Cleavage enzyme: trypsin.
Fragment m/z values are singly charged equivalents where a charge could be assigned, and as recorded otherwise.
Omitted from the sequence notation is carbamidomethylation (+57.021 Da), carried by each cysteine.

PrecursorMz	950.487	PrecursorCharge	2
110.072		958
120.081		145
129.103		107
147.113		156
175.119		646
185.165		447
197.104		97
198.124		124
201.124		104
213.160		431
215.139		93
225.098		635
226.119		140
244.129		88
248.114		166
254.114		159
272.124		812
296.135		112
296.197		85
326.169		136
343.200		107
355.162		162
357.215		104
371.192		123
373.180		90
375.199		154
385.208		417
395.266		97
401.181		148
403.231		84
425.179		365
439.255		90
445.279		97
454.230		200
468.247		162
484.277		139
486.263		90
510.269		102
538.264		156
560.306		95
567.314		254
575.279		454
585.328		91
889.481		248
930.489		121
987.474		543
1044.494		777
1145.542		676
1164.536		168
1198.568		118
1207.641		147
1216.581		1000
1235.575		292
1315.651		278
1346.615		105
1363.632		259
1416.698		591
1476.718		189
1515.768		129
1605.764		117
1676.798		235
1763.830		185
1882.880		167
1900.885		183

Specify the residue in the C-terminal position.
Arginine, written R.

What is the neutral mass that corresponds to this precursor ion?
1898.959 Da, i.e. (m/z − 1.00728) × 2.

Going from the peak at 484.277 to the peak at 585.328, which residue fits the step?
Gap of 101.051 observed, consistent with residue mass 101.048 for threonine (T).

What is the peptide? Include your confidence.
GDVLVTVATGPLSDAEAER, 0.99

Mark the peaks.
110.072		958 [?]
120.081		145 [?]
129.103		107 [?]
147.113		156 [?]
175.119		646 [y1]
185.165		447 [int. VL-28]
197.104		97 [?]
198.124		124 [?]
201.124		104 [int. VT]
213.160		431 [int. VL]
215.139		93 [?]
225.098		635 [?]
226.119		140 [?]
244.129		88 [a3]
248.114		166 [?]
254.114		159 [b3-18]
272.124		812 [b3]
296.135		112 [?]
296.197		85 [?]
326.169		136 [?]
343.200		107 [?]
355.162		162 [?]
357.215		104 [a4]
371.192		123 [?]
373.180		90 [?]
375.199		154 [y3]
385.208		417 [b4]
395.266		97 [?]
401.181		148 [?]
403.231		84 [?]
425.179		365 [?]
439.255		90 [?]
445.279		97 [?]
454.230		200 [?]
468.247		162 [?]
484.277		139 [b5]
486.263		90 [?]
510.269		102 [?]
538.264		156 [?]
560.306		95 [?]
567.314		254 [b6-18]
575.279		454 [y5]
585.328		91 [b6]
889.481		248 [?]
930.489		121 [?]
987.474		543 [y9]
1044.494		777 [y10]
1145.542		676 [y11]
1164.536		168 [?]
1198.568		118 [y12-18]
1207.641		147 [?]
1216.581		1000 [y12]
1235.575		292 [?]
1315.651		278 [y13]
1346.615		105 [?]
1363.632		259 [?]
1416.698		591 [y14]
1476.718		189 [?]
1515.768		129 [y15]
1605.764		117 [?]
1676.798		235 [?]
1763.830		185 [?]
1882.880		167 [?]
1900.885		183 [?]

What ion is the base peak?
That's y12 at m/z 1216.581, in other words the last 12 residues (ATGPLSDAEAER), charge 1+.

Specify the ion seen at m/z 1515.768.
Peak at m/z 1515.768, assigned y15: the last 15 residues (VTVATGPLSDAEAER), charge 1+.